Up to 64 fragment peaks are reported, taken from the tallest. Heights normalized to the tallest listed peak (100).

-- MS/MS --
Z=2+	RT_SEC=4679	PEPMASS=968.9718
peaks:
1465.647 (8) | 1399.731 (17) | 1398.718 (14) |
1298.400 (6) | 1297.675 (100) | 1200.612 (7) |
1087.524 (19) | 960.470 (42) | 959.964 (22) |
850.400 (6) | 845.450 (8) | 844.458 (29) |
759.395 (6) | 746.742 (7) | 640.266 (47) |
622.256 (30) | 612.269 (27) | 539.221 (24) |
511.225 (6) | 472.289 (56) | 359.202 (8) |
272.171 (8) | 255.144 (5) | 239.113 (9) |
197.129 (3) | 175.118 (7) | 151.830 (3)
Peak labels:
* 175.118 = y1
* 272.171 = y2
* 359.202 = y3
* 472.289 = y4
* 844.458 = y8
* 1087.524 = y11
* 1200.612 = y12
* 1297.675 = y13
* 1398.718 = y14
* 539.221 = b6
* 640.266 = b7
* 850.400 = b9
* 1465.647 = b16
* 255.144 = y2-NH3
* 759.395 = y15-H2O(2+)
* 622.256 = b7-H2O
* 511.225 = a6
* 612.269 = a7
* 959.964 = prec-H2O(2+)
* 960.470 = prec-NH3(2+)
* 239.113 = HT internal
* 1399.731 = y14 13C
Top candidate: GTGGEHTPIGADGTVDISPR - 90%
Modifications: none
Precursor mass error: +0.2 ppm
Backbone bonds with an ion: 9 of 19
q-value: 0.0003
Residues the ladder does not order: G1-H6, G10-D12, G13-D16

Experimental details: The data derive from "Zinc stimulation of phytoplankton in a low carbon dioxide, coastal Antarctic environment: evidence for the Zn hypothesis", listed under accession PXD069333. Shipboard incubation experiments with natural coastal Antarctic phytoplankton communities tested whether zinc, iron and vitamin B12 limit growth. Seawater was amended with iron, zinc, B12, combinations, or the iron chelator desferrioxamine B, and the biomass was analysed by metaproteomics to detect zinc and iron stress proteins. Digestion of the proteins employed trypsin. Spectrometer: Orbitrap Fusion.